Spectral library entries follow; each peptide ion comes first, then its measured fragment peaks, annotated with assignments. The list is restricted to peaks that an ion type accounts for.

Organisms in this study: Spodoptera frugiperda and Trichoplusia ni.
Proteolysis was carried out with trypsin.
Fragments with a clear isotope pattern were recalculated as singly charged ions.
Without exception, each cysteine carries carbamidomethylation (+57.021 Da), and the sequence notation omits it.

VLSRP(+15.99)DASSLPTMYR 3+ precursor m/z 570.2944
171.113	17	PT-28 internal
175.119	36	y_1
185.165	142	a_2
199.107	13	PT internal
213.159	43	b_2
321.156	17	y_2-17
338.186	12	y_2
456.223	93	RP(+15.99)DA internal
469.224	47	y_3
649.310	21	y_5-18
650.301	16	y_5-17
667.324	999	y_5
739.849	14	y_13-18^2+
740.362	16	y_13-17^2+
842.449	28	b_8
867.435	13	y_7
901.469	39	a_9
911.458	210	b_9-18
929.471	250	b_9
1014.553	139	a_10
1042.548	177	b_10
1253.592	14	y_11
1496.719	461	y_13
1609.800	225	y_14
Confidence: 0.99